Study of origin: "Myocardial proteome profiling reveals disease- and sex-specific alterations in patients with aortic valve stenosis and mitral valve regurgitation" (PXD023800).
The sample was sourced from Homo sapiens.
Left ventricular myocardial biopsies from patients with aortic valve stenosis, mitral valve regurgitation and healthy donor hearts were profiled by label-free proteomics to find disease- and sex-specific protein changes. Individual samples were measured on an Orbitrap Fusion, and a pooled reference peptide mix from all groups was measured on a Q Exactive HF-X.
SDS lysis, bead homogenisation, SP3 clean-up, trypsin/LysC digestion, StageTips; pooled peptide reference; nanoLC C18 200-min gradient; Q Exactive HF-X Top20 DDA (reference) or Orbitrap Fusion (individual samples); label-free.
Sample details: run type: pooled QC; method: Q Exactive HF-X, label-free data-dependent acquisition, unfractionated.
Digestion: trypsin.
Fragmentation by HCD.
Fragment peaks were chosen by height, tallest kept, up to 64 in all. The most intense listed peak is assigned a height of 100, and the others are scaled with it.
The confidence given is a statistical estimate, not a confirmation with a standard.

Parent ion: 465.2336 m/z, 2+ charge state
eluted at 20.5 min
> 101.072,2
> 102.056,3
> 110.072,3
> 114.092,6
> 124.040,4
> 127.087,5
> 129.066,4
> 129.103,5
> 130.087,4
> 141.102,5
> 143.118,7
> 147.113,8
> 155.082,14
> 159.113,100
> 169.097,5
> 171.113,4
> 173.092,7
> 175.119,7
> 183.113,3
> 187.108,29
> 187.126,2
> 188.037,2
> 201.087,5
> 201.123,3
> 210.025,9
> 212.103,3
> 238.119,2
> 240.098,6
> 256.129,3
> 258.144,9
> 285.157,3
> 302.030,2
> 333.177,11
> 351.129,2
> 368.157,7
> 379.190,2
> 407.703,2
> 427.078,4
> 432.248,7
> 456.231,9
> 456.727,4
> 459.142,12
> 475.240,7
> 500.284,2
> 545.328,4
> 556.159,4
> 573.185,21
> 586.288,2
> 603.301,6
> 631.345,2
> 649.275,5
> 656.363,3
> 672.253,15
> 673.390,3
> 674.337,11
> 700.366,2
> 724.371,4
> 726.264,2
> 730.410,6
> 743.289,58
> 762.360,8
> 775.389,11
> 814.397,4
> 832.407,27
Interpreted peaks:
  175.12 y1
  475.24 y3
  603.30 y4
  674.34 y5
  775.39 y6
  832.41 y7
  155.08 b2
  256.13 b3
  379.19 y6-H2O^2
  814.40 y7-H2O
  407.70 y7-H2O^2
  238.12 b3-H2O
  127.09 a2
  456.23 parent-H2O^2
  101.07 imm(Q)
Top candidate: PGTAQWNR [almost certain]
Modified residues: none
Molecular formula: C40H60N14O12
Precursor error: +1.2 ppm
Matched intensity: 21%
Species: Homo sapiens
Measured neutral mass: 928.453 Da